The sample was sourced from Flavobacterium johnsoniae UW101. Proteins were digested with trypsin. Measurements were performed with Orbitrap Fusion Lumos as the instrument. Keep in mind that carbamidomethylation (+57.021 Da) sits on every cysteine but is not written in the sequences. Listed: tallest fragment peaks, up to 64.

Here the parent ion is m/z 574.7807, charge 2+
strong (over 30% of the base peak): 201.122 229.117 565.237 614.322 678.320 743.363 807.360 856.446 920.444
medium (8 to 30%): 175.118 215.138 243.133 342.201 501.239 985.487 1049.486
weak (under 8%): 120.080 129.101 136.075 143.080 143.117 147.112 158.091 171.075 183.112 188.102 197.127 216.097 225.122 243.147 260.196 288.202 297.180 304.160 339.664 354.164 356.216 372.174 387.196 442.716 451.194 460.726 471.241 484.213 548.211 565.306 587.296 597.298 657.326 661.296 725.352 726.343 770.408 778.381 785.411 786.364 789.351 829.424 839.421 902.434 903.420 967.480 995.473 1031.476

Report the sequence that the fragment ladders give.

Precursor m/z 574.7807 at 2+ works out to 1147.547 Da neutral mass.

Beginning at water plus a proton (19.018), read the y ions from the C-terminus:
y1 175.118: +156.100 = R
y2 304.160: +129.042 = E
y3 451.194: +147.034 = M(+15.99)
y4 565.237: +114.043 = N
y5 678.320: +113.083 = L/I
y6 807.360: +129.040 = E
y7 920.444: +113.084 = L/I
y8 1049.486: +129.042 = E
From the final y ion to the full peptide (MH+): 99.07 = V

Start at 1.007 (a proton) and follow the b series from the N-terminus:
b2 229.117: +228.110 = maybe D + L/I, or E + V, or M + P; order not shown
b3 342.201: +113.084 = L/I
b4 471.241: +129.040 = E

Matched peptide: VELEINM[Oxidation]ER. Calculated mass: 1147.554 Da. The mass differences alone cannot distinguish L from I.

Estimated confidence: 99%
Fragment annotation: 229.12 is b2, 856.45 is y7-64, 201.12 is a2, 920.44 is y7, 678.32 is y5, 743.36 is y6-64, 807.36 is y6, 614.32 is y5-64, 565.24 is y4, 243.13 is internal EL, 215.14 is internal EL-28, 501.24 is y4-64, 985.49 is y8-64, 175.12 is y1, 1049.49 is y8, 342.20 is b3, 225.12 is internal EL-18, 304.16 is y2, 789.35 is y6-18, 451.19 is y3, 471.24 is b4, 372.17 is internal ELE, 339.66 is y5^2+, 548.21 is y4-17, 1031.48 is y8-18, 354.16 is internal ELE-18, 902.43 is y7-18, 903.42 is y7-17, 460.73 is y7^2+, 387.20 is y3-64, 356.22 is internal LEI, 661.30 is y5-17, 158.09 is y1-17